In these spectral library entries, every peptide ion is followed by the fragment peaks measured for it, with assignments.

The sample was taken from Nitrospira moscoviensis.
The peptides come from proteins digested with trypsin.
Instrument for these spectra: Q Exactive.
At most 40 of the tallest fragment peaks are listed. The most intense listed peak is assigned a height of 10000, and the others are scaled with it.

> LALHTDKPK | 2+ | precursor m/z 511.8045
- 72.475 1649
- 72.479 593
- 75.254 414
- 84.082 1619 imm K-NH3
- 85.029 3569
- 86.097 10000 imm L/I
- 92.905 517
- 97.029 464
- 110.072 3438 imm H
- 127.040 1547
- 129.103 4041 y1-H2O
- 145.050 3022
- 147.113 563 y1
- 157.134 1797 a2
- 163.061 630
- 173.129 484
- 175.119 723
- 185.129 2257 b2
- 209.037 529
- 223.156 469 int LH-CO
- 226.156 635 y2-H2O
- 239.115 569 int HT
- 244.166 2427 y2
- 251.151 783 int LH
- 258.023 439
- 298.141 471
- 301.001 509
- 303.213 2571
- 354.196 648 y6-H2O++
- 363.205 486 y6++
- 372.262 947 y3
- 419.487 454
- 482.236 1092 int HTDK
- 570.330 533 y5-H2O
- 576.315 719
- 582.822 433
- 588.332 976 y5
- 725.390 1171 y6
- 822.376 596
- 836.162 684
Conf.: 99%

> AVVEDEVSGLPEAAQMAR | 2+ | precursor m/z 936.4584
- 134.475 587
- 143.117 978 a2
- 152.966 638
- 171.112 1982 b2
- 175.118 1516 y1
- 229.117 1304 int VE
- 245.075 1113 int ED
- 320.836 687
- 344.145 1802 int VED
- 490.902 885
- 647.327 1031 y6
- 729.831 621
- 873.419 10000 y8
- 1043.526 3521 y10
- 1130.554 5908 y11
- 1229.623 2185 y12
- 1358.668 1121 y13
- 1474.704 927
- 1602.714 875
Conf.: 99%

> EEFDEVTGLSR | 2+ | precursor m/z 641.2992
- 92.907 1293
- 96.939 1683
- 100.921 1147
- 101.071 1326
- 102.055 1059 a1
- 111.454 1046
- 112.050 9551
- 120.080 10000 imm F
- 128.966 988
- 129.102 2031
- 133.043 2537
- 168.321 1213
- 175.118 4534 y1
- 195.076 1787
- 201.123 4890 int VT
- 213.087 1439
- 231.096 5005 a2
- 241.081 3274 b2-H2O
- 244.165 1823
- 245.076 1593 int DE
- 259.091 2507 b2
- 262.148 1486 y2
- 263.102 3643 int FD
- 272.170 2234
- 287.214 1135
- 303.734 1094
- 388.149 1367 b3-H2O
- 392.149 1433
- 405.103 1273
- 432.253 3284 y4
- 504.654 1141
- 522.390 1157
- 533.303 6431 y5
- 632.366 5005 y6
- 761.404 2664 y7
- 836.180 1912
- 874.690 1338
- 876.428 4724 y8
- 894.415 1521
- 1023.493 3999 y9
Conf.: 99%

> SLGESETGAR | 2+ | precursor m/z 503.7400
- 70.065 575
- 72.081 4575
- 72.251 453
- 84.044 853 imm E-H2O
- 84.081 645
- 86.096 2549 imm L/I
- 87.055 442
- 101.071 1432
- 104.052 1738
- 129.102 560
- 145.096 420
- 147.112 432
- 155.081 474
- 155.117 4451
- 167.054 660
- 173.093 527
- 173.127 10000 a2
- 175.118 2688 y1
- 187.070 566 int GE
- 201.085 438
- 201.122 2004 b2
- 203.120 3384
- 231.115 492
- 244.091 432
- 258.143 661 b3
- 274.185 1217
- 299.059 1080
- 378.683 514
- 388.271 474
- 404.222 873 y4
- 450.211 421
- 531.285 1278
- 578.266 568
- 620.295 1648 y6
- 646.311 1160
- 706.325 554
- 757.348 725
- 774.367 1722
- 806.358 3943 y8
- 905.416 443
Conf.: 99%